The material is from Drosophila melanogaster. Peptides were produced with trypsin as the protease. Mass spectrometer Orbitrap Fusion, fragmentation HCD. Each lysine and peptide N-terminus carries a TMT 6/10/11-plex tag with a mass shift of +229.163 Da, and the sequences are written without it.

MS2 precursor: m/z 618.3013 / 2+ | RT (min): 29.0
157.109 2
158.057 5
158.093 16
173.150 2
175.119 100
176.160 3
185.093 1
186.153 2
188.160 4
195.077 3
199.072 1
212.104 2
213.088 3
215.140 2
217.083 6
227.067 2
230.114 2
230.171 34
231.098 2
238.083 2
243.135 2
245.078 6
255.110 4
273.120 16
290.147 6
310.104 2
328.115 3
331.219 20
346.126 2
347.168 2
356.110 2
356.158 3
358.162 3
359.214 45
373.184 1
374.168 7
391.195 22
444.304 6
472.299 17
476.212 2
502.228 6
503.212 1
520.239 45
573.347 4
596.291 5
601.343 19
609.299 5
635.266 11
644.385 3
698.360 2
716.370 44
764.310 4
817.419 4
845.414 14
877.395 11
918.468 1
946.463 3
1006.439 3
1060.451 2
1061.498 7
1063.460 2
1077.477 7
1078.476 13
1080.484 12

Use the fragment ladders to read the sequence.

Precursor m/z = 618.3013, charge = 2+, neutral mass = 1234.588 Da.

Take water plus a proton (19.018) as the start and read the y series from the C-terminus:
y1 175.119: +156.101 = R
y2 290.147: +115.028 = D
y3 391.195: +101.048 = T
y4 520.239: +129.044 = E
y5 635.266: +115.027 = D
y6 764.310: +129.044 = E
y7 877.395: +113.085 = L/I
From the last y ion up to MH+: 358.20 = E with the terminal +229.16

With a proton (1.007) as the starting point, the b ladder from the N-terminus reads:
b1 359.214: +358.207 = E with the terminal +229.16
b2 472.299: +113.085 = L/I
b3 601.343: +129.044 = E
b4 716.370: +115.027 = D
b5 845.414: +129.044 = E
b6 946.463: +101.049 = T
b7 1061.498: +115.035 = D
Delta (MH+ - H2O - last b): 156.09 = R

Peptide: EIEDETDR | calculated mass: 1234.588 Da. The masses do not tell L from I, so that choice is not read from the ladders.

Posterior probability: 0.99
Peak identities:
* 157.109 = y1-H2O
* 158.093 = y1-NH3
* 175.119 = y1
* 199.072 = int. TD-H2O
* 213.088 = int. ET-H2O
* 215.140 = int. IE-CO
* 217.083 = int. TD
* 227.067 = int. ED-H2O
* 230.171 = tag ion
* 231.098 = int. ET
* 243.135 = int. IE
* 245.078 = int. ED
* 273.120 = y2-NH3
* 290.147 = y2
* 328.115 = int. DET-H2O
* 331.219 = a1
* 346.126 = int. DET
* 358.162 = int. IED
* 359.214 = b1
* 373.184 = y3-H2O
* 374.168 = y3-NH3
* 391.195 = y3
* 444.304 = a2
* 472.299 = b2
* 502.228 = y4-H2O
* 503.212 = y4-NH3
* 520.239 = y4
* 573.347 = a3
* 601.343 = b3
* 609.299 = precursor-H2O^2
* 635.266 = y5
* 698.360 = b4-H2O
* 716.370 = b4
* 764.310 = y6
* 817.419 = a5
* 845.414 = b5
* 877.395 = y7
* 918.468 = a6
* 946.463 = b6
* 1061.498 = b7